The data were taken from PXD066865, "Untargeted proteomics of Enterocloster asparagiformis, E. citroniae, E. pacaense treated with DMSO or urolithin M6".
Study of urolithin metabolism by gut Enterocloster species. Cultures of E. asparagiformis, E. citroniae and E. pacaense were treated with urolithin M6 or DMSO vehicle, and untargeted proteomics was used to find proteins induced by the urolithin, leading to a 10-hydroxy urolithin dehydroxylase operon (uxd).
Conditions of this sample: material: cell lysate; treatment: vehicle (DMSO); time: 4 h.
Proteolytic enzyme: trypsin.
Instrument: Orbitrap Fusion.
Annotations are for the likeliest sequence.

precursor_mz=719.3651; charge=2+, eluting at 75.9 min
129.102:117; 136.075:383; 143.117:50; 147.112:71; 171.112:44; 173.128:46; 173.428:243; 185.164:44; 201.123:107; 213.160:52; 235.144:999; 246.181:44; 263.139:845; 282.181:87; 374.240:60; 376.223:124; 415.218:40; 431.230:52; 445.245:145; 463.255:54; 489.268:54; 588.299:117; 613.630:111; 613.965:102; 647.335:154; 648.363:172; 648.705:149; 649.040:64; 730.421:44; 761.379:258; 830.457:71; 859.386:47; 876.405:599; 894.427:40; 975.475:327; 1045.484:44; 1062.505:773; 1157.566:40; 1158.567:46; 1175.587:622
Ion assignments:
  129.102 y1-H2O
  136.075 imm(Y)
  147.112 y1
  173.128 internal LS-CO
  185.164 internal VL-CO
  201.123 internal LS
  213.160 internal VL
  235.144 a2
  246.181 y2
  263.139 b2
  374.240 y3
  376.223 b3
  415.218 internal LSVD
  445.245 b4-H2O
  463.255 b4
  489.268 y4
  588.299 y11++
  647.335 y6
  761.379 y7
  859.386 y8-NH3
  876.405 y8
  975.475 y9
  1045.484 y10-NH3
  1062.505 y10
  1158.567 y11-NH3
  1175.587 y11
Proposed peptides:
1. YVLSVDNGTDQVK, 0.99
Modified residues: none; Intensity explained: 83%; Bonds covered: 10 of 12; Measured neutral mass: 1436.716 Da